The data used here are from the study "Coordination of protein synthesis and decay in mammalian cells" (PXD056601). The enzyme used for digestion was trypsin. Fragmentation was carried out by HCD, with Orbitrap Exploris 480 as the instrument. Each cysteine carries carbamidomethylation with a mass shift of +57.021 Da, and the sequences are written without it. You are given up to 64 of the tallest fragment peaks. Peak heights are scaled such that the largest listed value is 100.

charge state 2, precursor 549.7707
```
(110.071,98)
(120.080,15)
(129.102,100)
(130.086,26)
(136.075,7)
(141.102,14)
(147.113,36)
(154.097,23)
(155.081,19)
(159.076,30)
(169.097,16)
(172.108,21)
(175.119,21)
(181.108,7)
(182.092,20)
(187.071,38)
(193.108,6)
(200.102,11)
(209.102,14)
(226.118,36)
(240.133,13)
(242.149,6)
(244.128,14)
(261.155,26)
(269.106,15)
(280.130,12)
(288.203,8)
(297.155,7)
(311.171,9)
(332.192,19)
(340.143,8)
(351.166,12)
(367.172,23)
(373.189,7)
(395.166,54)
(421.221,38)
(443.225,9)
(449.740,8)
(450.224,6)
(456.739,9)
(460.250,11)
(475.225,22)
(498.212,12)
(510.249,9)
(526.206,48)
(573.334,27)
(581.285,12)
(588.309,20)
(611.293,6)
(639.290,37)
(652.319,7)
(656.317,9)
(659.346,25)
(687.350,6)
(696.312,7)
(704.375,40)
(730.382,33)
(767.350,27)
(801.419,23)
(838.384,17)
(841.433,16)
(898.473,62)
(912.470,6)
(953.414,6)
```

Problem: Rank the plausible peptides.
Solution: DAAHMLQANK
Estimated probability: 99%

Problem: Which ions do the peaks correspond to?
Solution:
129.102: y_1-H2O
110.071: H immonium
395.166: b_4
526.206: b_5
704.375: y_6
187.071: b_2
421.221: y_7 2+
639.290: b_6
147.113: y_1
159.076: a_2
767.350: b_7
573.334: y_5
261.155: y_2
130.086: y_1-NH3
367.172: a_4
332.192: y_3
838.384: b_8
841.433: y_7
269.106: internal-HM
209.102: internal-AH
244.128: y_2-NH3
498.212: a_5
460.250: y_4
456.739: y_8 2+
510.249: internal-HMLQ
443.225: y_4-NH3
340.143: internal-AHM
181.108: internal-AH-CO
373.189: internal-MLQ
611.293: a_6
242.149: internal-LQ
912.470: y_8
687.350: y_6-NH3
Likely co-fragmented peptide: QAPAAALGQDR (2+), giving y_1 175.119, b_2 200.102, b_3 297.155, y_4 475.225, y_5 588.309, y_6 659.346, y_7 730.382, y_8 801.419, y_9 898.473